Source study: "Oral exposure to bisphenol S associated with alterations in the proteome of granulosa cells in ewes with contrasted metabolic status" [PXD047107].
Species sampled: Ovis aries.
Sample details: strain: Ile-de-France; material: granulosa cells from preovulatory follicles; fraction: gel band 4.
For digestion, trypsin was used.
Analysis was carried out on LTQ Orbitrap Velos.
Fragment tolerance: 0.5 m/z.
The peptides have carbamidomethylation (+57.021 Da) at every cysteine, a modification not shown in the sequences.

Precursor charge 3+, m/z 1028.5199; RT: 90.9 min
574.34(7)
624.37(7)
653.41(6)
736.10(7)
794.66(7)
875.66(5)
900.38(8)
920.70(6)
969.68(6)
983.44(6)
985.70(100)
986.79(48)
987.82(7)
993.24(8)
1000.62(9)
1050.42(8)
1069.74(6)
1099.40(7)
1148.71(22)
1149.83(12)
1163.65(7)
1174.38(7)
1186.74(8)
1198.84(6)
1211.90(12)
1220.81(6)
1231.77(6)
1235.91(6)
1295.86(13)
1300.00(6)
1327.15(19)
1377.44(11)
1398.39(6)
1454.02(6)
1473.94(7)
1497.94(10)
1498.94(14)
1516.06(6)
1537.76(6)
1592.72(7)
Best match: EELDTNKATVVCLISDFYPGSVNVVWK
Match confidence: tentative, 60%
Also possible: none
Measured neutral mass: 3082.538 Da
Labelled peaks: 985.70: y9, 986.79: y9 M+1, 1050.42: b18 2+, 1148.71: y10, 1149.83: y10 M+1, 1295.86: y11, 1327.15: b24 2+, 1473.94: b13, 1497.94: y13